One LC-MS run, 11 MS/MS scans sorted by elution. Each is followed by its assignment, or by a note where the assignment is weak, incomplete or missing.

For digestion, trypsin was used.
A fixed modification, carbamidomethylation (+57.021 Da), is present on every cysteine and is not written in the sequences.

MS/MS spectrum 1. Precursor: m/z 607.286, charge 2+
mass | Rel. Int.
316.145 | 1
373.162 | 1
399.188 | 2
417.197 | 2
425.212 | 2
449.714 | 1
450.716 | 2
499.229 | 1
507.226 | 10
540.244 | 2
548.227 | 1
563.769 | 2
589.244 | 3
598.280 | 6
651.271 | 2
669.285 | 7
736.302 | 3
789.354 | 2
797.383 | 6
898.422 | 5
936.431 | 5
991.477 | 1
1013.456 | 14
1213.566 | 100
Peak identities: b3 = 316.145, b4-H2O = 399.188, b4 = 417.197, y3 = 425.212, y7++ = 449.714, y8++ = 507.226, y4 = 540.244, y9++ = 563.769, prec-H2O++ = 598.280, y5-H2O = 651.271, y5 = 669.285, b7 = 789.354, y6 = 797.383, y7 = 898.422, b8 = 936.431, y8 = 1013.456, prec = 1213.566
Best match: SIDTKEDFMK
Confidence: 99%
Modified residues: none | Explained intensity: 93% | Cleavages seen: 8 of 9 | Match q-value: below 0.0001

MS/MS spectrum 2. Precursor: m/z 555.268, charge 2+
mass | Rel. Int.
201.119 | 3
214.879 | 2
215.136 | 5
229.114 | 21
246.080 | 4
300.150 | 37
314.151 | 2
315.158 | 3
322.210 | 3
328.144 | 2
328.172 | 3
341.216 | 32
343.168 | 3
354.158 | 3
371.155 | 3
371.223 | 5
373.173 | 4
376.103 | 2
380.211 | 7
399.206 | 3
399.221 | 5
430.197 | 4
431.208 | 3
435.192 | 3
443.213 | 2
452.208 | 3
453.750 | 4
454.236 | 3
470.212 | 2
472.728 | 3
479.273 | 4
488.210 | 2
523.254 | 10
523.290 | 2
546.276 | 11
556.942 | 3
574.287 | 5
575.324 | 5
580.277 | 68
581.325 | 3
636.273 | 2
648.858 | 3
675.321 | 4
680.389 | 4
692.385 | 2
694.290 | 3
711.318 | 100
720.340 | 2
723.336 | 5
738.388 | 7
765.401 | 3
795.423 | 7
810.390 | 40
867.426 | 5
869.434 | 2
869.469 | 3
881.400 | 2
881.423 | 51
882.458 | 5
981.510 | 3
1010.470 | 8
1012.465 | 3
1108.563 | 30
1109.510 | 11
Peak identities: a2 = 201.119, b2 = 229.114, b3 = 300.150, a4 = 371.223, b4 = 399.221, y3-NH3 = 435.192, y4 = 523.254, prec-H2O++ = 546.276, y5 = 580.277, y6-NH3 = 694.290, y6 = 711.318, y7 = 810.390, y8 = 881.423, y9 = 1010.470
Best match: VEAVMGAYNR
Confidence: 99%
Modified residues: none | Explained intensity: 61% | Cleavages seen: 6 of 9 | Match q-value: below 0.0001

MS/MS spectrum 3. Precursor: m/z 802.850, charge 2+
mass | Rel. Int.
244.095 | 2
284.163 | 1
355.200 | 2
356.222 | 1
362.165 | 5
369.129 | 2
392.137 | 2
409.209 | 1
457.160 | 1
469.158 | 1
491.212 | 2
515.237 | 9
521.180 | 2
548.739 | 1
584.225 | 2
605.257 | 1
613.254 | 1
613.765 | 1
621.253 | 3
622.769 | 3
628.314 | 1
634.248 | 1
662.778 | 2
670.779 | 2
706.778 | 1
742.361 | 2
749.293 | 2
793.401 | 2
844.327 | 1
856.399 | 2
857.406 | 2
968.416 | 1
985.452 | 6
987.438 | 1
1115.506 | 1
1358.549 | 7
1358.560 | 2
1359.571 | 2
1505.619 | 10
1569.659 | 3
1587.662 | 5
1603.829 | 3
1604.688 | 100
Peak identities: y3 = 355.200, b3 = 362.165, int. CAH = 369.129, b4 = 491.212, y4 = 515.237, int. FDEE = 521.180, y9-H2O++ = 548.739, y10-H2O++ = 613.254, y10-NH3++ = 613.765, y5 = 628.314, y11-H2O++ = 670.779, y6 = 742.361, b6 = 749.293, y7 = 856.399, y8-NH3 = 968.416, y8 = 985.452, y11 = 1358.560, y11 13C = 1359.571, y12 = 1505.619, prec = 1604.688
Best match: VFDEEENNICAHK
Confidence: 99%
Modified residues: only the fixed ones | Explained intensity: 76% | Cleavages seen: 10 of 12 | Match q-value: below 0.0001

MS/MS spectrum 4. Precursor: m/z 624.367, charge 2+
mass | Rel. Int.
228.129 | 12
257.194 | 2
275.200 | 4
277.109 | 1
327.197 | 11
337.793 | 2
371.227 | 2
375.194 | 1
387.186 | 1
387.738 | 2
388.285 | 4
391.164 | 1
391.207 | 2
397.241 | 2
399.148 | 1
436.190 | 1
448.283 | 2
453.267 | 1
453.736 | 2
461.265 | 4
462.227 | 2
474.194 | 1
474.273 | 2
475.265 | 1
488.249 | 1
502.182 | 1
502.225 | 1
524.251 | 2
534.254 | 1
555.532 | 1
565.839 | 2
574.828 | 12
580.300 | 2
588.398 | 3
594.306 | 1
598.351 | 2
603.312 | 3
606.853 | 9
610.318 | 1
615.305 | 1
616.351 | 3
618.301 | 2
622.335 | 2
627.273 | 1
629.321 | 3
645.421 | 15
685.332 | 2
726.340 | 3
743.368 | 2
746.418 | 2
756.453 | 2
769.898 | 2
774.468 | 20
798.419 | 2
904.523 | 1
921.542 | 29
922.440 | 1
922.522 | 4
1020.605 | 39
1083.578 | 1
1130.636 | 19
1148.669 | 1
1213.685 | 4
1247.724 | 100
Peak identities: b2 = 228.129, y2-H2O = 257.194, b3 = 327.197, int. GTVL = 371.227, int. EGTV = 387.186, y7++ = 387.738, y3 = 388.285, y8++ = 461.265, b4 = 474.273, y10-H2O++ = 565.839, y10++ = 574.828, y5 = 588.398, b5 = 603.312, y6 = 645.421, b7-H2O = 743.368, y7-H2O = 756.453, y7 = 774.468, y8-NH3 = 904.523, y8 = 921.542, y9 = 1020.605, y10-H2O = 1130.636, y10 = 1148.669, prec = 1247.724
Best match: VQVFEGTVLKK
Confidence: 99%
Modified residues: none | Explained intensity: 78% | Cleavages seen: 7 of 10 | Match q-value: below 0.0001

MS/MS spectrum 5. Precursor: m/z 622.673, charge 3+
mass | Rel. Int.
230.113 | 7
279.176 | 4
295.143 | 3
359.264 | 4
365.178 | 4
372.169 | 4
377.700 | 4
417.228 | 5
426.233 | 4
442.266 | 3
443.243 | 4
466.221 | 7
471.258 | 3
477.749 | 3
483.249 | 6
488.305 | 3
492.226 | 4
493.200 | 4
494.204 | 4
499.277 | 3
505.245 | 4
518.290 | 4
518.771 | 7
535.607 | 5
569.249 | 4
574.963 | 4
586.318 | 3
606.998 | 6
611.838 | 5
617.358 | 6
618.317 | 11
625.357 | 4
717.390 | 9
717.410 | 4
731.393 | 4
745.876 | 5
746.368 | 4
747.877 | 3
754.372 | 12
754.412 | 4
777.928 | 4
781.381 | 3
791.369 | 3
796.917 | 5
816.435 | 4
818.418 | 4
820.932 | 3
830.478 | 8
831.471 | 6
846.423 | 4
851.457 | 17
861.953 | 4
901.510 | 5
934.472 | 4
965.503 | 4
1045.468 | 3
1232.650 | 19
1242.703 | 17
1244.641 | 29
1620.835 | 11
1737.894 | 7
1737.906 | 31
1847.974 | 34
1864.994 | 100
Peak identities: b3-H2O = 279.176, y3 = 359.264, y6++ = 377.700, y7-H2O++ = 417.228, y7++ = 426.233, y8++ = 483.249, y4 = 488.305, int. PHEE = 493.200, b10-H2O++ = 499.277, y9++ = 518.771, b6 = 618.317, b7 = 717.390, b14++ = 754.372, y6 = 754.412, y15++ = 820.932, b8 = 830.478, y7 = 851.457, b9 = 901.510, y8 = 965.503, b12-NH3 = 1232.650, b15 = 1620.835, y16 = 1737.906
Best match: KPASYAVIANPHEEIVK
Confidence: 99%
Modified residues: none | Explained intensity: 34% | Cleavages seen: 11 of 16 | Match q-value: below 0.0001

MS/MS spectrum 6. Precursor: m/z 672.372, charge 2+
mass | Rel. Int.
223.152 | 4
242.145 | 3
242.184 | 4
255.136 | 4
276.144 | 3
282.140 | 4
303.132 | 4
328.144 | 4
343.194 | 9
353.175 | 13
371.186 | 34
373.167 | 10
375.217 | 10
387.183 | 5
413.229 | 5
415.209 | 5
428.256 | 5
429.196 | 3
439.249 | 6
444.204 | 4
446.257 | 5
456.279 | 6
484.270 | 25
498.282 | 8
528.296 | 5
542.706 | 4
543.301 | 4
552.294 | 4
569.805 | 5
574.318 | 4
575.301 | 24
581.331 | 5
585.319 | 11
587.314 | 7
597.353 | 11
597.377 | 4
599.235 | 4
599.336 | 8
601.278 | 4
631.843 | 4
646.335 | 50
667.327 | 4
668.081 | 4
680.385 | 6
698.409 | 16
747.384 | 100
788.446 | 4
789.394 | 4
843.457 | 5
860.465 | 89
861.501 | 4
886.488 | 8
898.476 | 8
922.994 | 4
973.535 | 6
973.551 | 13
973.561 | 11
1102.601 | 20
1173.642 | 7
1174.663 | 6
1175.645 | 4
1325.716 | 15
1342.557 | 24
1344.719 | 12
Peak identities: int. QI = 242.145, a3 = 343.194, b3-H2O = 353.175, b3 = 371.186, a4 = 456.279, b4 = 484.270, b10++ = 585.319, b5 = 597.353, y10-NH3++ = 599.336, y5 = 646.335, b6-H2O = 680.385, b6 = 698.409, y6 = 747.384, y7-NH3 = 843.457, y7 = 860.465, y8 = 973.561
Best match: EQIIITSPMRR
Confidence: 95%
Modified residues: none | Explained intensity: 56% | Cleavages seen: 5 of 10 | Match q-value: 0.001

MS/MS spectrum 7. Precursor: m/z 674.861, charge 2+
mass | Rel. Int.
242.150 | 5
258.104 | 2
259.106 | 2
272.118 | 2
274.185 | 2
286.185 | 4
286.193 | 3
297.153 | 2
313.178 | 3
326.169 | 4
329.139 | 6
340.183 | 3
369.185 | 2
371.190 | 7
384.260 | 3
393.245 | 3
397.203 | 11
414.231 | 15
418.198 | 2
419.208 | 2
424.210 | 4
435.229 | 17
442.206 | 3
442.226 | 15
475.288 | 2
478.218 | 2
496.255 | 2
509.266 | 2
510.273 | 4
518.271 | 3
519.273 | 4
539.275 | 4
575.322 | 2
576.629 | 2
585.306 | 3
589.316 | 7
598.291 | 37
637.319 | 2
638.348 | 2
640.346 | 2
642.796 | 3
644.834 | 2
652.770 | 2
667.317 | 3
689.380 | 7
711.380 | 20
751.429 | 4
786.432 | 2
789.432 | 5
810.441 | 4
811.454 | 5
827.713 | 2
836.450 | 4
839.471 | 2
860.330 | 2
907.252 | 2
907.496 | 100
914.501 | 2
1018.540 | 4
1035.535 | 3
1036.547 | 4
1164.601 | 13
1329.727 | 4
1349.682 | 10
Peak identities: b3 = 242.150, int. GAE = 258.104, int. EPV = 326.169, int. LGAE = 371.190, int. AEPV = 397.203, a5 = 414.231, y3-NH3 = 418.198, b5-H2O = 424.210, y3 = 435.229, b5 = 442.226, y8-NH3++ = 510.273, b6 = 539.275, y4 = 598.291, b7 = 638.348, y5 = 711.380, b8 = 751.429, y6 = 810.441, y7 = 907.496, b9 = 914.501, y8-H2O = 1018.540, y8 = 1036.547, y10 = 1164.601
Best match: ALGAEPVIYPYR
Confidence: 99%
Modified residues: none | Explained intensity: 67% | Cleavages seen: 8 of 11 | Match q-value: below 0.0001

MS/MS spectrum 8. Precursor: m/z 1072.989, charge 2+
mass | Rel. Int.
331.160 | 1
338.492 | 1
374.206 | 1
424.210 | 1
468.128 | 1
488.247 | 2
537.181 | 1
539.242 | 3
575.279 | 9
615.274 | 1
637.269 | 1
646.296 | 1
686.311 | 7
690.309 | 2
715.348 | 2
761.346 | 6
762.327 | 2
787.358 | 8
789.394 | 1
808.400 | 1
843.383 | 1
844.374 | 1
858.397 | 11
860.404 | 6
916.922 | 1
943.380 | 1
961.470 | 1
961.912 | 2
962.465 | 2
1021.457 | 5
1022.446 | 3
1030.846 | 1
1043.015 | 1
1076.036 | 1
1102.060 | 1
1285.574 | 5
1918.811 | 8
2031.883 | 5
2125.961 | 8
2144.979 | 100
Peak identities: b3 = 374.206, y3 = 424.210, b4 = 488.247, y4 = 539.242, b5 = 575.279, y5 = 686.311, b6 = 690.309, b7 = 761.346, y6 = 787.358, b8-NH3 = 843.383, y7 = 858.397, b8 = 860.404, b9 = 961.470, y8 = 1021.457, y10 = 1285.574, y16 = 1918.811, y17 = 2031.883, prec = 2144.979
Best match: LLM(ox)NSDAVTYYATFDNYK
Confidence: 99%
Modified residues: oxidation on M3 | Explained intensity: 83% | Cleavages seen: 15 of 17 | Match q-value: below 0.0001

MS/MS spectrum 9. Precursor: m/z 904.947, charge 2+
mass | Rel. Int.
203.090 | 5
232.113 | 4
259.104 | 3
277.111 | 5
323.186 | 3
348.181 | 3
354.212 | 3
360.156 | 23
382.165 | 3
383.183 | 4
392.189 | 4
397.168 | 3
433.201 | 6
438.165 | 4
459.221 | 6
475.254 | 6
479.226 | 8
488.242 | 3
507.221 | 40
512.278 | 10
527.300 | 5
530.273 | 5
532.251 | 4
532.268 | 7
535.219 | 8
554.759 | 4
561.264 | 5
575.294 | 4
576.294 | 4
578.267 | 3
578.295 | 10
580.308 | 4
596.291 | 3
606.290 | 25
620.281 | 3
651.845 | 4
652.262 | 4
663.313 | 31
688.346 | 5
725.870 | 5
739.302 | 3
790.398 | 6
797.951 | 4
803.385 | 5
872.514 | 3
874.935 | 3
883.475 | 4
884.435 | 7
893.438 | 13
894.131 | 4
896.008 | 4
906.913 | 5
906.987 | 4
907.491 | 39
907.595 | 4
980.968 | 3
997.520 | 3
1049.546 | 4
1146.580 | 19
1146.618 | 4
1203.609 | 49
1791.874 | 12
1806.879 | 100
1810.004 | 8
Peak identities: b3 = 360.156, int. EFVG = 433.201, a4 = 479.226, y9-NH3++ = 488.242, b4 = 507.221, a5 = 578.295, b5 = 606.290, y13++ = 651.845, b6 = 663.313, y8 = 893.438, y11 = 1146.580, y12 = 1203.609
Best match: VMEFVGPGVANLSADFR
Confidence: 90%
Modified residues: none | Explained intensity: 39% | Cleavages seen: 5 of 16 | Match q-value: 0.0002

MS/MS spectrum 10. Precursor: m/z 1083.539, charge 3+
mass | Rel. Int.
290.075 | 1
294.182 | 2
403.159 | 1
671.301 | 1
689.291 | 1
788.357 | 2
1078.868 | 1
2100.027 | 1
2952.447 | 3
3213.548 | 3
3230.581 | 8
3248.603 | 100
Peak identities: b2 = 290.075, y2 = 294.182, b3 = 403.159, b6 = 689.291, b7 = 788.357, prec = 3248.603
Best match: ECINTAVVNIVNGADKESALQEAQDTLAFK
Confidence: 60%
Other possibilities: anything else [40%]

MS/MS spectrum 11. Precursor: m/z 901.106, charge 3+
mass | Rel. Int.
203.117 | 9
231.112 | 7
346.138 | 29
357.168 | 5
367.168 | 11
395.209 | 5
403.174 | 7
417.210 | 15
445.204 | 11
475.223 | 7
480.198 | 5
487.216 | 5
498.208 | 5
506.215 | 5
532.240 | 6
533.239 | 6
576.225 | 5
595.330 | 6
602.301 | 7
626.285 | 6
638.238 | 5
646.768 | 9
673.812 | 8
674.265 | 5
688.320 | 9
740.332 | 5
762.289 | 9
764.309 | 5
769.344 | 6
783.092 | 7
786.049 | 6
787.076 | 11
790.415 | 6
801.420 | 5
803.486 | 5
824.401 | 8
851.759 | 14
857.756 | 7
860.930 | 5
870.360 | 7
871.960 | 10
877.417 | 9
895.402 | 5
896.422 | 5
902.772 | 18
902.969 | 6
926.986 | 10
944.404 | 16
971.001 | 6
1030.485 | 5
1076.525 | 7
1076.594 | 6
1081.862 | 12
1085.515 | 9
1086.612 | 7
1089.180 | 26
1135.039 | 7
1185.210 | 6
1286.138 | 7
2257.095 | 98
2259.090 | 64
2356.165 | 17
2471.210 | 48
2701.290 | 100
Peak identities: a2 = 203.117, b2 = 231.112, b3 = 346.138, b4 = 445.204, b5 = 532.240, b7 = 762.289, y21+++ = 786.049, y22+++ = 824.401, y16++ = 926.986, b9-H2O = 944.404, y19-H2O++ = 1076.525, y19++ = 1085.515, y20 = 2257.095, y21 = 2356.165, y22 = 2471.210, prec = 2701.290
Best match: MVDVSDDSLYTTWIGTDSLLEGRK
Confidence: 90%
Modified residues: none | Explained intensity: 49% | Cleavages seen: 6 of 23 | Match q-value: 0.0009